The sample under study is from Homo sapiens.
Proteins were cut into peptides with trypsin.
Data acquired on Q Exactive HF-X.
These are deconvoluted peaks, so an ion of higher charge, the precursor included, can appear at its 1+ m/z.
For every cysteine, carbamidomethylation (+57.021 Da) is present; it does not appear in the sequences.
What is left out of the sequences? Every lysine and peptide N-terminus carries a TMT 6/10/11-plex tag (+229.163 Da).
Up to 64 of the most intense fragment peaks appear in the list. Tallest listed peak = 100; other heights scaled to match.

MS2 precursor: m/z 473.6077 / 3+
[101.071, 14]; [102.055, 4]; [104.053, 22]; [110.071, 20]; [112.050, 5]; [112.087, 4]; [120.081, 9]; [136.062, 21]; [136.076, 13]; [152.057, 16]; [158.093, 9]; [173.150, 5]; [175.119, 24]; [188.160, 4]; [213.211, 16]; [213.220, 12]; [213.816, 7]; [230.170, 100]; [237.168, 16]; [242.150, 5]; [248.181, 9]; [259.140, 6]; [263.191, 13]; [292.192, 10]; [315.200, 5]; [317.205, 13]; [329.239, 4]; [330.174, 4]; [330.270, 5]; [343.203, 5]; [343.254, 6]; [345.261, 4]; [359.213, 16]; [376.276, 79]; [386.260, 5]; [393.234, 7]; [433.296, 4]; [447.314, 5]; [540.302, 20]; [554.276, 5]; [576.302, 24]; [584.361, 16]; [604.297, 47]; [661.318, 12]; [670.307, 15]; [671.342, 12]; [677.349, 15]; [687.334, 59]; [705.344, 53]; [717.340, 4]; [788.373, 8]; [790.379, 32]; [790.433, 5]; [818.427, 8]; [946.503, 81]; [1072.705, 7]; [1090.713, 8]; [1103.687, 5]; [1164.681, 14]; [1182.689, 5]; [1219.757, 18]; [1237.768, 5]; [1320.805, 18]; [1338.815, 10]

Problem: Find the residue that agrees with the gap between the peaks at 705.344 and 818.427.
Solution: The gap equals 113.083 and corresponds to leucine or isoleucine (L/I), which has a residue mass of 113.084.

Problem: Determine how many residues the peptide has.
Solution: 8 amino acid residues.

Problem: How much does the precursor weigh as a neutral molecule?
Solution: Multiplying (m/z − 1.00728) by 3 gives a neutral mass of 1417.801 Da.

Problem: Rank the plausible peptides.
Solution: ENMTLQPK
Confidence: 0.99

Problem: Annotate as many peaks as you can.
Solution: {"y1": 376.276, "y2^2": 237.168, "b1": 359.213, "b3": 604.297, "b4": 705.344, "b5": 818.427, "y3-17": 584.361, "b4-18": 687.334, "a3": 576.302, "a4": 677.349, "a5": 790.433, "LQ internal": 242.150, "Q immonium": 101.071, "E immonium": 102.055, "M immonium": 104.053, "whole tag": 230.170}

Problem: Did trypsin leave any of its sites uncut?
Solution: There are none.

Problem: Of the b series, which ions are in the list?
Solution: b1, b3, b4 and b5.